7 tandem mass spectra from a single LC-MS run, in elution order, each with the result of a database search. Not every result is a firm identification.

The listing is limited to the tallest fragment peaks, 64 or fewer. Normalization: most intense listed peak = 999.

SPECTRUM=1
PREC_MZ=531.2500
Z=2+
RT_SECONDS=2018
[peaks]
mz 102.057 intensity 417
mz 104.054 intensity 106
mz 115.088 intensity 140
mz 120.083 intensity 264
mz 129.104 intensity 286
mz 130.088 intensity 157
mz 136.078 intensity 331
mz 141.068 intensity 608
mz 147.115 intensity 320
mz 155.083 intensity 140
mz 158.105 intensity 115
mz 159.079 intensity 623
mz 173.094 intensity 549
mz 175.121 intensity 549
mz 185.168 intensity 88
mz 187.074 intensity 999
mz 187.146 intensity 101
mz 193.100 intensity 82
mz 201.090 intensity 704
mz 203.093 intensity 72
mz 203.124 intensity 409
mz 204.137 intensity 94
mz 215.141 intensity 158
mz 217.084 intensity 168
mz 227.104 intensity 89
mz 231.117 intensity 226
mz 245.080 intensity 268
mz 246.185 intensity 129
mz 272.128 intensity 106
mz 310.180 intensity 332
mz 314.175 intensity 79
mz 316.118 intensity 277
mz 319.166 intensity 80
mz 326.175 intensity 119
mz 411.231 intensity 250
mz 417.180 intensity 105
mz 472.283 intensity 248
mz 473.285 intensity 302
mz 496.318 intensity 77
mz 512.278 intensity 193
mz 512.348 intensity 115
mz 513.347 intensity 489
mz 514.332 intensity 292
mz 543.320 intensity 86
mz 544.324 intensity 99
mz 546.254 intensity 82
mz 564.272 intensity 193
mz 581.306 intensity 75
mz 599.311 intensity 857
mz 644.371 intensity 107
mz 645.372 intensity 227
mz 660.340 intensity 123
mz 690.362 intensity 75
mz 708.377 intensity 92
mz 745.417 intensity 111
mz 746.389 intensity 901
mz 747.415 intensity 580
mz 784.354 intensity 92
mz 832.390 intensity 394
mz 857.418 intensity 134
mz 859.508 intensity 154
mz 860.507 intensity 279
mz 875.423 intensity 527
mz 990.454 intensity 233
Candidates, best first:
#1 ADEFSTTYK: 0.99
Modifications: none; Formula: C47H68N10O18; Cleavages seen: 8 of 8; Residues whose order the peaks leave open: none
Peaks accounted for:
m/z 102.057: imm(E)
m/z 120.083: imm(F)
m/z 129.104: y1-18
m/z 130.088: y1-17
m/z 136.078: imm(Y)
m/z 147.115: y1
m/z 159.079: a2
m/z 187.074: b2
m/z 310.180: y2
m/z 316.118: b3
m/z 411.231: y3
m/z 512.278: y4
m/z 581.306: y5-18
m/z 599.311: y5
m/z 857.418: y7-18
m/z 875.423: y7
m/z 990.454: y8
Probable co-eluting peptide: AEITTAPEVK, 2+, precursor 529.80. Ions: b2 201.090, y2 246.185, b3 314.175, y4 472.283, y5 543.320, y6 644.371, y7 745.417

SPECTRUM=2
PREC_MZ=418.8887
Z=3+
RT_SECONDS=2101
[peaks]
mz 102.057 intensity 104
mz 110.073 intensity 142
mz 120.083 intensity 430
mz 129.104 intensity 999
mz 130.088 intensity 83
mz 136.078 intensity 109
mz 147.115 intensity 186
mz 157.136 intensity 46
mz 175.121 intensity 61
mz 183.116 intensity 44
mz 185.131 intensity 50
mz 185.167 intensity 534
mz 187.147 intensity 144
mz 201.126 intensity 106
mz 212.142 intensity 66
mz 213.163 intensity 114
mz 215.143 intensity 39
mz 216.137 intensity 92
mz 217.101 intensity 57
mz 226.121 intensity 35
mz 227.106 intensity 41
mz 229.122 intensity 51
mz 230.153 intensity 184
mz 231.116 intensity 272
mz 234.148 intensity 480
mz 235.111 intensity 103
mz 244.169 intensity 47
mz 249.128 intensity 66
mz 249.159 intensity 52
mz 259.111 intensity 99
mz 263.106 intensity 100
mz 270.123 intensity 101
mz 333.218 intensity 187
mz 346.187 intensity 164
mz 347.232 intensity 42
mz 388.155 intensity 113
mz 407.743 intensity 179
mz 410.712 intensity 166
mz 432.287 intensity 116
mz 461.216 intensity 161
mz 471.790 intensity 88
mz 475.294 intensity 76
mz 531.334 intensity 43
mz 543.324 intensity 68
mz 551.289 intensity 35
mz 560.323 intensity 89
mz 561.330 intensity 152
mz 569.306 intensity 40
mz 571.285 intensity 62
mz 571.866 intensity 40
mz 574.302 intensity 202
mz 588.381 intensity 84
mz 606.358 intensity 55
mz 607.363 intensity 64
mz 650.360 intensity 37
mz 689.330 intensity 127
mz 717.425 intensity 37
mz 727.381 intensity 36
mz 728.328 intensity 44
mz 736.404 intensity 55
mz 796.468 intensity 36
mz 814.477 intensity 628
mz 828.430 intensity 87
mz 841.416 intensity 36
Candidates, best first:
#1 LGDKLEDTIHN: 0.90
Modifications: none; Formula: C53H87N15O20; Cleavages seen: 4 of 10; From protein: Uncharacterized protein (C122C_1181, A0ABM9UZN1); Location: 34-44; Residues whose order the peaks leave open: G2-K4, E6-I9, H10-N11
Peaks accounted for:
m/z 110.073: imm(H)
m/z 270.123: y2
m/z 571.285: y10(2+)
m/z 728.328: y6
m/z 841.416: y7

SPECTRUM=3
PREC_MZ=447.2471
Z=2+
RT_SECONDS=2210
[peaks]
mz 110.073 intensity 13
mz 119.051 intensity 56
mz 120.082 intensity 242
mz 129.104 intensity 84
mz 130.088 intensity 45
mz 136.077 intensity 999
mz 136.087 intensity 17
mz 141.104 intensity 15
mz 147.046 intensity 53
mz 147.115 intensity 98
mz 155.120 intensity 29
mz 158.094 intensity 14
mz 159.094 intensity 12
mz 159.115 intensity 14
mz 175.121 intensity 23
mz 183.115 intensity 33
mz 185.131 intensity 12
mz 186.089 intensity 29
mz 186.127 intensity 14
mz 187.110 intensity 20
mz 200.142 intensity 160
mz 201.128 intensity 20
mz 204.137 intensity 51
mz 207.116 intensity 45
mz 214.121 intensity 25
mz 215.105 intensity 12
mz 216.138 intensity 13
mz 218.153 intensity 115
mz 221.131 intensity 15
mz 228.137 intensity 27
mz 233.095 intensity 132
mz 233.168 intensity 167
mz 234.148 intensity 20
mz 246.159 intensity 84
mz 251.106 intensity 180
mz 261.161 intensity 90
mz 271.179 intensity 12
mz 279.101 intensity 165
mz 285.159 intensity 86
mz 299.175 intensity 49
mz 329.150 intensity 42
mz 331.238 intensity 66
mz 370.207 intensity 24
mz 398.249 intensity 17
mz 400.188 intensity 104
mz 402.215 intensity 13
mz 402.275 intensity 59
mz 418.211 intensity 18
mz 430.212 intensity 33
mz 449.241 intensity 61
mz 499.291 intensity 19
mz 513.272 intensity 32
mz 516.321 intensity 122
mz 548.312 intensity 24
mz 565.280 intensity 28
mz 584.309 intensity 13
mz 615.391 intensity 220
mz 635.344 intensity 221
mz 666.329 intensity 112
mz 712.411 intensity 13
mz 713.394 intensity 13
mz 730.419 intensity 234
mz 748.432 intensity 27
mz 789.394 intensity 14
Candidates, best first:
#1 YDVNALAK: 0.99
Modifications: none; Formula: C40H64N10O13; Cleavages seen: 7 of 7; Residues whose order the peaks leave open: none
Peaks accounted for:
m/z 129.104: y1-18
m/z 130.088: y1-17
m/z 136.077: imm(Y)
m/z 147.115: y1
m/z 158.094: int. NA-28
m/z 185.131: int. AL
m/z 186.089: int. NA
m/z 186.127: int. VN-28
m/z 187.110: int. DV-28
m/z 200.142: y2-18
m/z 201.128: y2-17
m/z 214.121: int. VN
m/z 215.105: int. DV
m/z 218.153: y2
m/z 251.106: a2
m/z 279.101: b2
m/z 285.159: int. VNA
m/z 299.175: int. NAL
m/z 329.150: int. DVN
m/z 331.238: y3
m/z 400.188: int. DVNA
m/z 402.275: y4
m/z 499.291: y5-17
m/z 516.321: y5
m/z 615.391: y6
m/z 712.411: y7-18
m/z 713.394: y7-17
m/z 730.419: y7

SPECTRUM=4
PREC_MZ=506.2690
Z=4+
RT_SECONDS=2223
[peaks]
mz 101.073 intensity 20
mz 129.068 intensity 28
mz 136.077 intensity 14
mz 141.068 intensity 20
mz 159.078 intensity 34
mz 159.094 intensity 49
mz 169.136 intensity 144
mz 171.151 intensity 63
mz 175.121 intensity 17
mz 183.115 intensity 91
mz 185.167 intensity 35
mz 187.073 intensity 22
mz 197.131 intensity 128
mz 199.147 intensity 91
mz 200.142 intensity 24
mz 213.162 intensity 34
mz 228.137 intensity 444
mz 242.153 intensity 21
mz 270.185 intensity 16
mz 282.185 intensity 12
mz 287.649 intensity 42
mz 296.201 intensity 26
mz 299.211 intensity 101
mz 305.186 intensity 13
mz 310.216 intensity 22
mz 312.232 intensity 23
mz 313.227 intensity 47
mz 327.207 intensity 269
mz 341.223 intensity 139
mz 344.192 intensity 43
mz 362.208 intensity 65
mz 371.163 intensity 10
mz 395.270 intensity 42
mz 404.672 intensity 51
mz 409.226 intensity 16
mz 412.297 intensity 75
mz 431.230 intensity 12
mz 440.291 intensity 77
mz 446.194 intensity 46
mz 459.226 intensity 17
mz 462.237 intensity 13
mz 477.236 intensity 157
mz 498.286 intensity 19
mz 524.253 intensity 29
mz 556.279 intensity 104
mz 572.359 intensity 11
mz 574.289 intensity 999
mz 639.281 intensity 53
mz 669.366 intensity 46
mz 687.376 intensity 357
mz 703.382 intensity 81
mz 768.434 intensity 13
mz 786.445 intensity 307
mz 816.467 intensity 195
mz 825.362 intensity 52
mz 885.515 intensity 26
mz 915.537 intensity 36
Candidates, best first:
#1 KIVVYPNAGDDYDPATKR: 0.60
Peaks accounted for:
m/z 136.077: imm(Y)
m/z 175.121: y1
m/z 344.192: y6(2+)
m/z 572.359: y5
m/z 669.366: y6-18
m/z 687.376: y6
m/z 885.515: b8

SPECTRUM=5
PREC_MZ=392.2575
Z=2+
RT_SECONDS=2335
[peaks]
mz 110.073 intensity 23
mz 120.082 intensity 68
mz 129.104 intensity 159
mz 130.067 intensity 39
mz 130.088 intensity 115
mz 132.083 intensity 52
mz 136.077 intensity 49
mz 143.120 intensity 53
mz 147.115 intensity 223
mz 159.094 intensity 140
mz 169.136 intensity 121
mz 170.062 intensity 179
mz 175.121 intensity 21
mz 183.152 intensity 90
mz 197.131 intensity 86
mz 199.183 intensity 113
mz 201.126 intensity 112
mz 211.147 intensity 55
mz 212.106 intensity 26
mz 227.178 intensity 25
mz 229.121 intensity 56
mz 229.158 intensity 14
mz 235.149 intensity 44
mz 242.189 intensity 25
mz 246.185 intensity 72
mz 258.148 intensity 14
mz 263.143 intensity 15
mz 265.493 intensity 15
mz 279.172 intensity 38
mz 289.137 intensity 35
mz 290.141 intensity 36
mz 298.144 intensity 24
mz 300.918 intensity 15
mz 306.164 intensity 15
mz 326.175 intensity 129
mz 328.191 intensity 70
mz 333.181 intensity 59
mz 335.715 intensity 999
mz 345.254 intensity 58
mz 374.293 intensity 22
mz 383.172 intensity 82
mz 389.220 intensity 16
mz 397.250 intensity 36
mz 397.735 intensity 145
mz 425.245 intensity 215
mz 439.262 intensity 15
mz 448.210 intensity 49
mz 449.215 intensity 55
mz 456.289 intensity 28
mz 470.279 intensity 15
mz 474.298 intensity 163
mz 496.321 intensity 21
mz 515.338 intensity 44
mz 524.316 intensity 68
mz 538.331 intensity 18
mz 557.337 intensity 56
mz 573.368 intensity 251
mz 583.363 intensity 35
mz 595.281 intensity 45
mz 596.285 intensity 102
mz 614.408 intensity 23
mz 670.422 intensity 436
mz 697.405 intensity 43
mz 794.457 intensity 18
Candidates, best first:
#1 IIPDVVK: 0.98
Modifications: none; Formula: C37H66N8O10; Cleavages seen: 5 of 6; Residues whose order the peaks leave open: P3-D4
Peaks accounted for:
m/z 129.104: y1-18
m/z 130.088: y1-17
m/z 147.115: y1
m/z 199.183: a2
m/z 227.178: b2
m/z 229.158: y2-17
m/z 246.185: y2
m/z 279.172: y5(2+)
m/z 326.175: int. IPD
m/z 335.715: y6(2+)
m/z 345.254: y3
m/z 425.245: int. IPDV
m/z 439.262: b4
m/z 538.331: b5
m/z 557.337: y5
m/z 670.422: y6

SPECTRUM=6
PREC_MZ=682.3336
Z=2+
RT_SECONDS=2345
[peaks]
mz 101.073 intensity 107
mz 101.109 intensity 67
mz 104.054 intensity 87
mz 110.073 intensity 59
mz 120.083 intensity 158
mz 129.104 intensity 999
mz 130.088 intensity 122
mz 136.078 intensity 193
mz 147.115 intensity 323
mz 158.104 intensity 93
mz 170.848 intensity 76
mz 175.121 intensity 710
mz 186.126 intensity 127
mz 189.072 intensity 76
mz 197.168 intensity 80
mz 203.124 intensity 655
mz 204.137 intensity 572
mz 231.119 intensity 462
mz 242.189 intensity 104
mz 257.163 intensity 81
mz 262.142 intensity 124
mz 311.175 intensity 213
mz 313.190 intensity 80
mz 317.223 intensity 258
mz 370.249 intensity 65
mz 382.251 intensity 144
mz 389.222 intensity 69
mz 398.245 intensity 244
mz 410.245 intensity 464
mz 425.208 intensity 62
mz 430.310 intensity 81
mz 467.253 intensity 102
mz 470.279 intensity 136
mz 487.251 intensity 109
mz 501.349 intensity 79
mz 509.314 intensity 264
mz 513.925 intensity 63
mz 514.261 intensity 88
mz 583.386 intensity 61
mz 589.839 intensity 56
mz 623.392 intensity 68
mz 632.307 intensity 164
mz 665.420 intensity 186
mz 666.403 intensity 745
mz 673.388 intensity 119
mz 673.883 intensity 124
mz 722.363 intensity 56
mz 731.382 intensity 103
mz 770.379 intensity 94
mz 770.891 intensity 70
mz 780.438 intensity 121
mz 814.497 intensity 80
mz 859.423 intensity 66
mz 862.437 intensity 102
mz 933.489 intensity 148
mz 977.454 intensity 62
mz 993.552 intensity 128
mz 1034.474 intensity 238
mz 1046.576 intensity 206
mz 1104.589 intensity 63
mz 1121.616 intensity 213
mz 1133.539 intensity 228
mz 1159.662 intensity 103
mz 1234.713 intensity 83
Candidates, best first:
#1 MVVGDMVNENQK: 0.90
Modifications: none; Formula: C55H94N16O20S2; Cleavages seen: 7 of 11; From protein: SLC45 family MFS transporter (KIJ12_07935, A0A9Q3SYV2); Location: 141-152; Residues whose order the peaks leave open: M1-V2, D5-M6, N8-E9, N10-Q11
Peaks accounted for:
m/z 101.073: imm(Q)
m/z 101.109: imm(K)
m/z 104.054: imm(M)
m/z 129.104: y1-18
m/z 130.088: y1-17
m/z 147.115: y1
m/z 203.124: a2
m/z 231.119: b2
m/z 257.163: y2-18
m/z 389.222: y3
m/z 632.307: y5
m/z 731.382: y6
m/z 977.454: y8
m/z 1034.474: y9
m/z 1133.539: y10

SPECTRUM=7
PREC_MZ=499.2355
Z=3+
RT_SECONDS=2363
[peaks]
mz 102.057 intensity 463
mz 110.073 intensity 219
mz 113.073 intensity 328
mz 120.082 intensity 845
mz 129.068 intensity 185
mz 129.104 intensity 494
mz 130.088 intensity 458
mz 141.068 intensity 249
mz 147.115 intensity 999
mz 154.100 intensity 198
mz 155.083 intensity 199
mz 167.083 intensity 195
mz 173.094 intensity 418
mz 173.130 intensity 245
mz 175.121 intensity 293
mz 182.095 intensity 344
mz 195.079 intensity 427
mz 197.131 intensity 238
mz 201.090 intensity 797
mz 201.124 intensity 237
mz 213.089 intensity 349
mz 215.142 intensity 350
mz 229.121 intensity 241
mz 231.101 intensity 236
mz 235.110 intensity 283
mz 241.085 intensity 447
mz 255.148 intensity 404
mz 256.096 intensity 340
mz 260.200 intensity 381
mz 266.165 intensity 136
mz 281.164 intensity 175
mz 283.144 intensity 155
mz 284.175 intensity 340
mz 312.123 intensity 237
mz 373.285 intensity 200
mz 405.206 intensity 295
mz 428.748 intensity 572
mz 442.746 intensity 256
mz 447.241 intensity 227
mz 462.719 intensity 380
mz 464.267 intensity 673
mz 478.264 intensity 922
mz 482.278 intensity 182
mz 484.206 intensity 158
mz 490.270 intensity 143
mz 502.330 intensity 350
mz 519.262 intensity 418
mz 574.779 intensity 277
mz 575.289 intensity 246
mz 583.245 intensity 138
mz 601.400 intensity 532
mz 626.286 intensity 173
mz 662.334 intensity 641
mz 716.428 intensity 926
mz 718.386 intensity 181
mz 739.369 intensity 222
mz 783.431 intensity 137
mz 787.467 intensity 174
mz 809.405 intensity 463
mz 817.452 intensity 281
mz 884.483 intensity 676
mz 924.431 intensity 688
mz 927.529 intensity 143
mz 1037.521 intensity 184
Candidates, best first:
#1 EEAEIDFSQYHK: 0.99
Modifications: none; Formula: C66H94N16O24; Cleavages seen: 7 of 11; Residues whose order the peaks leave open: E1-E4, S8-Q9
Peaks accounted for:
m/z 102.057: a1
m/z 110.073: imm(H)
m/z 120.082: imm(F)
m/z 129.104: y1-18
m/z 130.088: y1-17
m/z 147.115: y1
m/z 231.101: a2
m/z 241.085: b2-18
m/z 266.165: y2-18
m/z 284.175: y2
m/z 312.123: b3-18
m/z 405.206: y6(2+)
m/z 447.241: y3
m/z 462.719: y7(2+)
m/z 519.262: y8(2+)
m/z 574.779: y9-18(2+)
m/z 662.334: y5
m/z 809.405: y6
m/z 924.431: y7
m/z 1037.521: y8

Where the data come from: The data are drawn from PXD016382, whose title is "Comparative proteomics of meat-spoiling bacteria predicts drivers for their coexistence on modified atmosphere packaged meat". Sample details: material: bacterial cells; medium: meat simulation medium; time: exponential growth phase. Enzyme: trypsin. Fragment spectra were generated by HCD and measured on Q Exactive HF-X.